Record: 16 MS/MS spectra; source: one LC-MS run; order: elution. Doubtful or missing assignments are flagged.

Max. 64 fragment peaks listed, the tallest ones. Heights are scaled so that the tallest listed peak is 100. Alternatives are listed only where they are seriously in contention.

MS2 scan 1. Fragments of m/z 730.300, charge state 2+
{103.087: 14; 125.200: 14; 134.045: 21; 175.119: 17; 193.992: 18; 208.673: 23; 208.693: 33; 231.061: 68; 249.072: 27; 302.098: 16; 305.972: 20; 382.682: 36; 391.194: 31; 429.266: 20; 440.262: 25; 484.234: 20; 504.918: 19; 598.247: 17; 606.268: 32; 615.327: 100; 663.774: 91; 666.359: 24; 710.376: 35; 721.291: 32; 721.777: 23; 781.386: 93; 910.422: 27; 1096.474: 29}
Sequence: [+26.0157]-KREPEDEGEDDD, strong, 90%
Modifications: an acetaldehyde adduct on the N-terminus | Protein's organism: Homo sapiens
Peak assignments: [(134.05, "y1+"), (231.06, "y2-H2O+"), (249.07, "y2+"), (302.10, "internal DEG"), (382.68, "b6-NH3++"), (391.19, "b6++"), (440.26, "b3+"), (484.23, "b8++"), (606.27, "b10++"), (663.77, "b11++"), (666.36, "b5+"), (721.29, "precursor-H2O++"), (721.78, "precursor-NH3++"), (781.39, "b6+"), (910.42, "b7+"), (1096.47, "b9+")]

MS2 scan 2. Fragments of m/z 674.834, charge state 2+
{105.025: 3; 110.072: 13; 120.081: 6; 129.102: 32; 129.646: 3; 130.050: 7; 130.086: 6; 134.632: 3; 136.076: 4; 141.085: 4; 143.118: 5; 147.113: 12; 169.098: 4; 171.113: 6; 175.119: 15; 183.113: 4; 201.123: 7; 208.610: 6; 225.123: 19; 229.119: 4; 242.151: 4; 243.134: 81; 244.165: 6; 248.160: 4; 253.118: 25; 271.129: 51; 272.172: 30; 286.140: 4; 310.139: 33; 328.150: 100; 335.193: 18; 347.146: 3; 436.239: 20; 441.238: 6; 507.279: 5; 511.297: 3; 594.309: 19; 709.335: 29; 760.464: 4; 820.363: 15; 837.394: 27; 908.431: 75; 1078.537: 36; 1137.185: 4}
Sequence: [+42.0106]-DLGLAQDSATSTK, weak, 55%; something unlisted, weak, 45%
Peak assignments: [(129.10, "y1-H2O+"), (130.05, "a1+"), (130.09, "y1-NH3+"), (143.12, "internal LG-CO"), (147.11, "y1+"), (171.11, "internal LG"), (242.15, "internal GLA"), (243.13, "a2+"), (248.16, "y2+"), (253.12, "b2-H2O+"), (271.13, "b2+"), (310.14, "b3-H2O+"), (328.15, "b3+"), (335.19, "y3+"), (436.24, "y4+"), (441.24, "b4+"), (507.28, "y5+"), (594.31, "y6+"), (709.34, "y7+"), (820.36, "y8-NH3+"), (837.39, "y8+"), (908.43, "y9+"), (1078.54, "y11+")]

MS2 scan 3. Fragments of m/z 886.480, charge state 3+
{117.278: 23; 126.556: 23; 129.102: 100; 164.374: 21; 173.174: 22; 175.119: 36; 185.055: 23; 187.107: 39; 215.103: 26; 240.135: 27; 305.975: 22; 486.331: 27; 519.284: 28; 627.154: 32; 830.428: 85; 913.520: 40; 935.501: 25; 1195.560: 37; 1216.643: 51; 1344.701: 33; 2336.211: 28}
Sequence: DVEKGELVAKEIQTTTGNQQVLVR picked at isotope +2, moderate, 80%; DVEKGELVAKEIQ[+0.9840]TTTGNQQVLVR picked at isotope +1, very weak, 5%
Deamidation and a 13C precursor both add about 1 Da.
Protein's organism: Homo sapiens
Peak assignments for the leading candidate: [(175.12, "y1+"), (187.11, "a2+"), (215.10, "b2+"), (486.33, "y4+"), (913.52, "y8+"), (1216.64, "y11+"), (1344.70, "y12+")]

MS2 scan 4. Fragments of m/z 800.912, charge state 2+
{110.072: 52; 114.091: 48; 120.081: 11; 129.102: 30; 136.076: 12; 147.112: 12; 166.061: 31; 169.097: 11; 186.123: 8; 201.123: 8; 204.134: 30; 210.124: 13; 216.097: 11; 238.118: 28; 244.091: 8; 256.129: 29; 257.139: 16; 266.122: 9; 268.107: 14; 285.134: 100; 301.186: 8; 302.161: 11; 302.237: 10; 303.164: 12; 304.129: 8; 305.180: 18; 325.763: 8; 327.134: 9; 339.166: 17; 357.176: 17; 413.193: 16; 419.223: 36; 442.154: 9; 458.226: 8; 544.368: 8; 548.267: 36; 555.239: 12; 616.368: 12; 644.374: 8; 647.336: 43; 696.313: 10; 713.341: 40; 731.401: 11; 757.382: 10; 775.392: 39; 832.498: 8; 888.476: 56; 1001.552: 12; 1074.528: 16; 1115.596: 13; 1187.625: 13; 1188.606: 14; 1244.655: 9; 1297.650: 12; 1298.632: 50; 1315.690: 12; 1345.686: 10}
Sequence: [+42.0106]-VNTENLLQVENTGK, moderate, 80%; something unlisted, very weak, 20%
Peak assignments: [(114.09, "a1+"), (129.10, "y1-H2O+"), (147.11, "y1+"), (186.12, "y2-H2O+"), (204.13, "y2+"), (216.10, "internal NT"), (238.12, "b2-H2O+"), (244.09, "internal EN"), (256.13, "b2+"), (305.18, "y3+"), (339.17, "b3-H2O+"), (357.18, "b3+"), (419.22, "y4+"), (458.23, "internal TENL"), (548.27, "y5+"), (647.34, "y6+"), (696.31, "b6-NH3+"), (713.34, "b6+"), (757.38, "y7-H2O+"), (775.39, "y7+"), (888.48, "y8+"), (1001.55, "y9+"), (1115.60, "y10+"), (1244.66, "y11+"), (1345.69, "y12+")]

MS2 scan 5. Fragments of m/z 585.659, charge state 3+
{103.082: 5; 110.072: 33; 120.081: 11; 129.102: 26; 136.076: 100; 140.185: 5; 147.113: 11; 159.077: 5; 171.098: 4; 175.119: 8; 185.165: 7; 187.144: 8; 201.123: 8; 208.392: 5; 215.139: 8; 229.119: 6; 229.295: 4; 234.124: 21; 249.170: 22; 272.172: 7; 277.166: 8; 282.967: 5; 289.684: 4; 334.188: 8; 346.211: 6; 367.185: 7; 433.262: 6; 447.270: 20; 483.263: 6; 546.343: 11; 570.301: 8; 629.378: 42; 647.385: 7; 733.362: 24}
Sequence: [+26.0157]-LHGLVTYVIYSHAQK, strong, 90%
Modifications: an acetaldehyde adduct on the N-terminus | Protein's organism: Homo sapiens
Peak assignments: [(110.07, "imm(H)"), (129.10, "y1-H2O+"), (136.08, "imm(Y)"), (147.11, "y1+"), (201.12, "internal VT"), (249.17, "a2+"), (277.17, "b2+"), (334.19, "b3+"), (346.21, "y3+"), (367.19, "y6++"), (447.27, "b4+"), (483.26, "y4+"), (546.34, "b5+"), (570.30, "y5+"), (629.38, "b6-H2O+"), (647.39, "b6+"), (733.36, "y6+")]

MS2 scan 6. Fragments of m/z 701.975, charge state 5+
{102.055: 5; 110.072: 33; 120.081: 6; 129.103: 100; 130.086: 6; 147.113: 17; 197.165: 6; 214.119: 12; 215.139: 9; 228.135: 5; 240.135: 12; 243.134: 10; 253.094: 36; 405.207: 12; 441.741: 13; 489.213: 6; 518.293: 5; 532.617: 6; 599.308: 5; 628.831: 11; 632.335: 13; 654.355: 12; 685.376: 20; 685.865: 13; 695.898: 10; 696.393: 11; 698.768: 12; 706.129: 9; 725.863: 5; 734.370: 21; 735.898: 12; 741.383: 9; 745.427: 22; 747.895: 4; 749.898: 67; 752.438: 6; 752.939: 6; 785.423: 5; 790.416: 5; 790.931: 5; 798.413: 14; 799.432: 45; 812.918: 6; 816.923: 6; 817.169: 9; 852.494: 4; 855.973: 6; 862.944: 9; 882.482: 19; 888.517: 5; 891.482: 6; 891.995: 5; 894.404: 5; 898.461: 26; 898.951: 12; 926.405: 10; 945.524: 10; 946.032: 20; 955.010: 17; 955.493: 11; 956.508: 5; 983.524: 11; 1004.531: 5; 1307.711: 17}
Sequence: KLELSDN[+0.9840]IISGGLEVLAEKC[+57.0215]PNLTYLNLSGNK picked at isotope +2, weak, 55%; something unlisted, weak, 45%
Peak assignments: [(102.06, "imm(E)"), (129.10, "y1-H2O+"), (130.09, "y1-NH3+"), (147.11, "y1+"), (405.21, "y4+"), (518.29, "y5+"), (632.34, "y6+"), (735.90, "b14++"), (745.43, "y7+"), (785.42, "b15++")]

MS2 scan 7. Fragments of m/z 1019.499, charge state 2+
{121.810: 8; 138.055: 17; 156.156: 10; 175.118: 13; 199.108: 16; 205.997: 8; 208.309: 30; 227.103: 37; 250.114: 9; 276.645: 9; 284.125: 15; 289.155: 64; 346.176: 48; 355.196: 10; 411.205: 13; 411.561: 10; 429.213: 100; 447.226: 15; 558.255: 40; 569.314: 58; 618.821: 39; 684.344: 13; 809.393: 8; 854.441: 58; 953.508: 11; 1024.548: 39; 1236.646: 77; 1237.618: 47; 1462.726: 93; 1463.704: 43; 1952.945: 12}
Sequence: [+27.9949]-FLGTEPEPDAVGLDSGHIR, strong, 90%
Modifications: formylation on the N-terminus | Protein's organism: Homo sapiens
Peak assignments: [(175.12, "y1+"), (199.11, "internal EP-CO"), (227.10, "internal EP"), (284.13, "internal PDA"), (289.16, "b2+"), (346.18, "b3+"), (429.21, "b4-H2O+"), (447.23, "b4+"), (558.26, "b5-H2O+"), (569.31, "y5+"), (618.82, "y12++"), (684.34, "y6+"), (854.44, "y8+"), (953.51, "y9+"), (1024.55, "y10+"), (1236.65, "y12+"), (1462.73, "y14+")]

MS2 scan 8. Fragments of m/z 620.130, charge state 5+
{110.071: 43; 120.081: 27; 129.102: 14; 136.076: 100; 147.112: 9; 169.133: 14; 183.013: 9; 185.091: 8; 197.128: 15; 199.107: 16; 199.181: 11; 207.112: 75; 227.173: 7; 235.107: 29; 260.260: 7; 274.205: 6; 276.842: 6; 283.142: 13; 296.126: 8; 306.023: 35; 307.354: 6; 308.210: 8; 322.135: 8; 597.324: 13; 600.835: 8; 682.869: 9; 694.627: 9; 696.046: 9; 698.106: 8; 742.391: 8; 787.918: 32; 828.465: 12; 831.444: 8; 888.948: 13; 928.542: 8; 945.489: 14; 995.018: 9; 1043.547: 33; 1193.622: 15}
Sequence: AYSPELIVHPVLDSPNAVHEVEKWLPR picked at isotope +1, strong, 90%
Modifications: none | Protein's organism: Homo sapiens
Peak assignments: [(110.07, "imm(H)"), (136.08, "imm(Y)"), (169.13, "internal PV-CO"), (185.09, "internal SP"), (197.13, "internal PV"), (207.11, "a2+"), (227.17, "internal LI"), (235.11, "b2+"), (322.14, "b3+"), (597.32, "y9++"), (696.05, "y18+++"), (787.92, "y13++"), (828.47, "y6+"), (831.44, "y14++"), (888.95, "y15++"), (945.49, "y16++"), (995.02, "y17++"), (1043.55, "y18++"), (1193.62, "y9+")]

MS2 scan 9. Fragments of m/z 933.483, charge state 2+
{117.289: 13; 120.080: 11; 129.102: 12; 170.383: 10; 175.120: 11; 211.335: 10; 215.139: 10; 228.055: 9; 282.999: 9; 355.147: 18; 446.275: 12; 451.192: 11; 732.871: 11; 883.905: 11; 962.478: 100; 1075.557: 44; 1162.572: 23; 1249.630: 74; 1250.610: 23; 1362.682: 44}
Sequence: GMTTLLSSLGAQ[+0.9840]C[+57.0215]VIASR, strong, 85%; something unlisted, very weak, 15%
Modifications: deamidation on Q12 and carbamidomethylation on C13 | Protein's organism: Homo sapiens
Peak assignments: [(175.12, "y1+"), (215.14, "internal TL"), (446.28, "y4+"), (962.48, "y9+"), (1075.56, "y10+"), (1249.63, "y12+")]

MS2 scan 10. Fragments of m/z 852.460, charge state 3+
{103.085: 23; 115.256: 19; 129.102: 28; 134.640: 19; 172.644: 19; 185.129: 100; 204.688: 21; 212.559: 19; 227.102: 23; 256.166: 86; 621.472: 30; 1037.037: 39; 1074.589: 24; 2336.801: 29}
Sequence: LAALNPESN[+0.9840]TAGLDIFAKFSAYIK, very weak, 35%; LAALNPESNTAGLDIFAKFSAYIK picked at isotope +1, very weak, 20%; something unlisted, weak, 45%
Deamidation and a 13C precursor both add about 1 Da.
Peak assignments for the leading candidate: [(129.10, "y1-H2O+"), (185.13, "b2+"), (227.10, "internal PE"), (256.17, "b3+"), (1037.04, "y19++"), (1074.59, "y9+")]

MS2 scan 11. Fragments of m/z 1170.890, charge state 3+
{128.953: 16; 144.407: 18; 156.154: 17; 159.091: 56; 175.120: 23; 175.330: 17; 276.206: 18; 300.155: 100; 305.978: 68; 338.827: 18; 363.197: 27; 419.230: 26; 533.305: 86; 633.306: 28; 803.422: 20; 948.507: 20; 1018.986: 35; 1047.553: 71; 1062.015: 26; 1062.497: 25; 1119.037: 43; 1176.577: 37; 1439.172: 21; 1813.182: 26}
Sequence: LADFWGNNNEILSGLDMEEGKEGGTWLGISTR picked at isotope +1, very weak, 35%; LADFWGNNN[+0.9840]EILSGLDMEEGKEGGTWLGISTR, very weak, 5%; LADFWGNN[+0.9840]NEILSGLDMEEGKEGGTWLGISTR, very weak, 5%; LADFWGN[+0.9840]NNEILSGLDMEEGKEGGTWLGISTR, very weak, 5%; something unlisted, weak, 50%
Deamidation and a 13C precursor both add about 1 Da.
Peak assignments for the leading candidate: [(159.09, "imm(W)"), (175.12, "y1+"), (300.16, "b3+"), (363.20, "y3+"), (533.31, "y5+"), (633.31, "b5+"), (1047.55, "y10+"), (1062.02, "y20++"), (1439.17, "y27++")]

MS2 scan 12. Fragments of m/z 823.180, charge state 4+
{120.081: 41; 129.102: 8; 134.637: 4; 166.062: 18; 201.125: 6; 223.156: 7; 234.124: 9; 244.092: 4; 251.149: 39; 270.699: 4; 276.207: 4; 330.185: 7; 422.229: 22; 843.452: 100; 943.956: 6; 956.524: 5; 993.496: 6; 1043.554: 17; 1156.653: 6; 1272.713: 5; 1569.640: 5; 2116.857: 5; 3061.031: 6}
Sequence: IHPVSTMVKGMYGIENEVFLSLPC[+57.0215]ILNAR picked at isotope +1, strong, 90%
Modifications: carbamidomethylation on C24 | Protein's organism: Homo sapiens
Peak assignments: [(120.08, "imm(F)"), (201.13, "internal LS"), (223.16, "a2+"), (244.09, "internal EN"), (251.15, "b2+"), (422.23, "y7++"), (843.45, "y7+"), (943.96, "b17++"), (956.52, "y8+"), (993.50, "b18++"), (1043.55, "y9+"), (1156.65, "y10+")]

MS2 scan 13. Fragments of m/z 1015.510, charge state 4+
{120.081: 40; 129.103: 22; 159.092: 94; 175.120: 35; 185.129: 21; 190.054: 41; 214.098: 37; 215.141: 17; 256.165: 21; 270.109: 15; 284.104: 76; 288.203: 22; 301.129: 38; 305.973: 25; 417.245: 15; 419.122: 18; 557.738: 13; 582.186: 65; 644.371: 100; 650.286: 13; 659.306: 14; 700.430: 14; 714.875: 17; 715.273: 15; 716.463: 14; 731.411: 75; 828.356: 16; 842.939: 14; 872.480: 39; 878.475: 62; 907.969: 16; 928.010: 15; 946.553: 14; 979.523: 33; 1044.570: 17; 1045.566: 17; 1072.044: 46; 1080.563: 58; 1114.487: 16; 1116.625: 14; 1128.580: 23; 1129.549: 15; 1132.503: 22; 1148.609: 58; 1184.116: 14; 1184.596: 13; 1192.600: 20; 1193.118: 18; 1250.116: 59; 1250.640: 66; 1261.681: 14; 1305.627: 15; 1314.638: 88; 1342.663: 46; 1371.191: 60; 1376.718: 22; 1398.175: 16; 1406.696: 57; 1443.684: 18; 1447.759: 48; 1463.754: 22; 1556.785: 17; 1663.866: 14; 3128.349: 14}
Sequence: WNTDNTLGTEIAIEDQIC[+57.0215]QGLKLTFDTTFSPNTGKK picked at isotope +2, strong, 95%
Modifications: carbamidomethylation on C18 | Protein's organism: Homo sapiens
Peak assignments: [(120.08, "imm(F)"), (129.10, "y1-H2O+"), (159.09, "imm(W)"), (185.13, "internal IA"), (215.14, "internal TL"), (284.10, "b2-NH3+"), (301.13, "b2+"), (644.37, "y6+"), (715.27, "b6-NH3+"), (731.41, "y7+"), (828.36, "b7-NH3+"), (842.94, "y15++"), (878.48, "y8+"), (928.01, "y17++"), (979.52, "y9+"), (1072.04, "y19++"), (1080.56, "y10+"), (1114.49, "b10-H2O+"), (1128.58, "y20++"), (1132.50, "b10+"), (1184.12, "y21-NH3++"), (1192.60, "y21++"), (1250.12, "y22++"), (1305.63, "y23-H2O++"), (1314.64, "y23++"), (1342.66, "y12+"), (1371.19, "y24++"), (1398.18, "y25-NH3++"), (1406.70, "y25++"), (1443.68, "y13+"), (1556.79, "y14+")]

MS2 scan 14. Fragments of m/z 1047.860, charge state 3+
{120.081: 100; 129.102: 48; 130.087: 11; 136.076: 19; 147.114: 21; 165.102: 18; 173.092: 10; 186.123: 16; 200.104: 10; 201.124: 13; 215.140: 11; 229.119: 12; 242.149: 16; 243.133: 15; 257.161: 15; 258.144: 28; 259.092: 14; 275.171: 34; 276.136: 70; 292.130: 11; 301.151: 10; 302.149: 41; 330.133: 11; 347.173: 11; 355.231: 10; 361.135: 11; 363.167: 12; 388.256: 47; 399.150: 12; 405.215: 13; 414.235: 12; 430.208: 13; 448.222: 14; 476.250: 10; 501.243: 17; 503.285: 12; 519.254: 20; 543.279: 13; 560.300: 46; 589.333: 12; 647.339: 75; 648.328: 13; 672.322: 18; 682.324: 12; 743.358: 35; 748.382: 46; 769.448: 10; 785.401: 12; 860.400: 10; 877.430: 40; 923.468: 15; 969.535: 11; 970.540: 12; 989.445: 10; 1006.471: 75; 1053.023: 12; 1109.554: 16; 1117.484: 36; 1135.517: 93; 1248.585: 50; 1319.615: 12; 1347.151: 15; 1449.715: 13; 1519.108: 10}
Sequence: ATFQAYQILIGKDIEEAIEEETSGDLQK picked at isotope +2, very strong, 98%
Modifications: none | Protein's organism: Homo sapiens
Peak assignments: [(120.08, "imm(F)"), (129.10, "y1-H2O+"), (130.09, "y1-NH3+"), (136.08, "imm(Y)"), (147.11, "y1+"), (173.09, "b2+"), (186.12, "internal GK"), (200.10, "internal QA"), (201.12, "internal DI-CO"), (215.14, "internal IE-CO"), (229.12, "internal DI"), (242.15, "internal QI"), (243.13, "internal IE"), (257.16, "y2-H2O+"), (258.14, "y2-NH3+"), (259.09, "internal EE"), (275.17, "y2+"), (276.14, "internal FQ"), (292.13, "internal YQ"), (301.15, "internal GKD"), (302.15, "b3-H2O+"), (330.13, "internal EEA"), (347.17, "internal FQA"), (361.14, "internal TSGD"), (363.17, "internal QAY"), (388.26, "y3+"), (405.22, "internal YQI"), (414.24, "internal IGKD"), (430.21, "b4-H2O+"), (448.22, "b4+"), (476.25, "internal AYQI"), (501.24, "b5-H2O+"), (503.29, "y4+"), (519.25, "b5+"), (543.28, "y5-NH3+"), (560.30, "y5+"), (647.34, "y6+"), (682.32, "b6+"), (748.38, "y7+"), (860.40, "y8-NH3+"), (877.43, "y8+"), (923.47, "b8+"), (989.45, "y9-NH3+"), (1006.47, "y9+"), (1117.48, "y10-H2O+"), (1135.52, "y10+"), (1248.59, "y11+"), (1319.62, "y12+")]

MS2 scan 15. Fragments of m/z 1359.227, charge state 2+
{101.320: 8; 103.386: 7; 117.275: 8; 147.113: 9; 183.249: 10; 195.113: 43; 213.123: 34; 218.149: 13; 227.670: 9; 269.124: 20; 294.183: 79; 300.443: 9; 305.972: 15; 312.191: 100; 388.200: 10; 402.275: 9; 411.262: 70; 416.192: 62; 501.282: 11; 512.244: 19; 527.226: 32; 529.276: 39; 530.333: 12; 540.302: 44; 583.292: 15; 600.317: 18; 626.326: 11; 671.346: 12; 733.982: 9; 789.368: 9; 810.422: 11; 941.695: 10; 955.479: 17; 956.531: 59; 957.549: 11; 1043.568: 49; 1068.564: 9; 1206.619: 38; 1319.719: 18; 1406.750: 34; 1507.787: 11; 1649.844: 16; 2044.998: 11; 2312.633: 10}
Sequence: [+26.0157]-VSVVEPGNFIAATSLYSPESIQAIAK, strong, 90%
Modifications: an acetaldehyde adduct on the N-terminus | Protein's organism: Homo sapiens
Peak assignments: [(147.11, "y1+"), (195.11, "b2-H2O+"), (213.12, "b2+"), (218.15, "y2+"), (269.12, "internal PGN"), (294.18, "b3-H2O+"), (312.19, "b3+"), (402.28, "y4+"), (411.26, "b4+"), (416.19, "internal PGNF"), (529.28, "internal PGNFI"), (530.33, "y5+"), (540.30, "b5+"), (600.32, "internal PGNFIA"), (955.48, "b9+"), (956.53, "y9+"), (1043.57, "y10+"), (1068.56, "b10+"), (1206.62, "y11+"), (1319.72, "y12+"), (1406.75, "y13+"), (1507.79, "y14+"), (1649.84, "y16+")]

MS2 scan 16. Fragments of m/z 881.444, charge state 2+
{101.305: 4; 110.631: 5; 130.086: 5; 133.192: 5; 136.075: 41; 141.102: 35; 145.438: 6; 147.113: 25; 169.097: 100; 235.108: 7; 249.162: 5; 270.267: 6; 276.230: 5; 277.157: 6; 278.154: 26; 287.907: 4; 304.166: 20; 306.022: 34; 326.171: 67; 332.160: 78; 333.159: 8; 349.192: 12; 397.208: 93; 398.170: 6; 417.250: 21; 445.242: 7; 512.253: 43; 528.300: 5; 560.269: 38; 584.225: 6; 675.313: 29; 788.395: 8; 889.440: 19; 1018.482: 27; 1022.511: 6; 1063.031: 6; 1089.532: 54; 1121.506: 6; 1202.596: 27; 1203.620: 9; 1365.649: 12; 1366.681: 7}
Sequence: [+27.9949]-SIPAYLAETLYYAMK, strong, 90%
Modifications: formylation on the N-terminus | Protein's organism: Homo sapiens
Peak assignments: [(130.09, "y1-NH3+"), (136.08, "imm(Y)"), (141.10, "internal PA-CO"), (147.11, "y1+"), (169.10, "internal PA"), (235.11, "internal AY"), (277.16, "internal YL"), (278.15, "y2+"), (326.17, "b3+"), (332.16, "y3-NH3+"), (349.19, "y3+"), (397.21, "b4+"), (398.17, "internal YYA"), (445.24, "internal IPAY"), (512.25, "y4+"), (560.27, "b5+"), (675.31, "y5+"), (788.40, "y6+"), (889.44, "y7+"), (1018.48, "y8+"), (1089.53, "y9+"), (1202.60, "y10+")]

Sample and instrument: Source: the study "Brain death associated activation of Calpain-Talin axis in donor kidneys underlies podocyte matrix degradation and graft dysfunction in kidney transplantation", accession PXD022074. Taxon: Homo sapiens. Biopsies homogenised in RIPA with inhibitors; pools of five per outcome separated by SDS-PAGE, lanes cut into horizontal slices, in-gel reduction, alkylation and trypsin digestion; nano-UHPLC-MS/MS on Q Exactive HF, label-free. Experimental condition: run type: fraction series; material: kidney cortex biopsy, pooled; fraction: gel slice 17. Protein digestion was performed with trypsin. Spectra were acquired on Q Exactive HF.